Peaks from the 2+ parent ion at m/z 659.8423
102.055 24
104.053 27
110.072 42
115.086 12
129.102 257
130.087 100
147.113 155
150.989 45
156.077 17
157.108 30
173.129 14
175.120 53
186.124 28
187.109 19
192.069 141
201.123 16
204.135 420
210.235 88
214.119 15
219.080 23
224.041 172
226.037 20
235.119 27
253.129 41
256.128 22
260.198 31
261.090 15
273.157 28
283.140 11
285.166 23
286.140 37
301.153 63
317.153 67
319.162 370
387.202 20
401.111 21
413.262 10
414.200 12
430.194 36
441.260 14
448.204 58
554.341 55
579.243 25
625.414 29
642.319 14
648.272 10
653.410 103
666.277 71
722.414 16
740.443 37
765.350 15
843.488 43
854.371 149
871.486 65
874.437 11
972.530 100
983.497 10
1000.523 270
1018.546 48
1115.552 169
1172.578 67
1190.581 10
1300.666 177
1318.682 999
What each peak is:
mz,ion
1318.682,p+
204.135,y2+
319.162,y3+
1000.523,b9+
129.102,y1-H2O+
1115.552,b10+
147.113,y1+
653.410,b6+
972.530,a9+
130.087,y1-NH3+
666.277,y6+
1172.578,b11+
871.486,b8+
301.153,y3-H2O+
448.204,y4+
554.341,b5+
843.488,a8+
740.443,b7+
430.194,y4-H2O+
625.414,a6+
186.124,y2-H2O+
104.053,imm(M)
579.243,y5+
102.055,imm(E)
285.166,b2+
219.080,internal SM
187.109,y2-NH3+
765.350,y7+
261.090,internal ME
441.260,b4+
648.272,y6-H2O+
983.497,b9-NH3+
413.262,a4+
Putative peptide: RQGVLVSMEN(deam)GK, 0.99
Modifications: deamidation on N10; Theoretical neutral mass: 1317.6711 Da; Explained intensity: 73%; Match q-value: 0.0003; Protein: Large ribosomal subunit assembly factor BipA (bipA, O07631); Location: 486-497; Organism: Bacillus subtilis; Precursor neutral mass: 1317.670 Da

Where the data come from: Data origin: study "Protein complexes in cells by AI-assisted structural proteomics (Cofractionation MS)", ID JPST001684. Sample origin: Bacillus subtilis subsp. subtilis str. 168. Conditions of this sample: strain: 168. Digestion of the proteins employed trypsin. The experiment used Q Exactive as its mass spectrometer.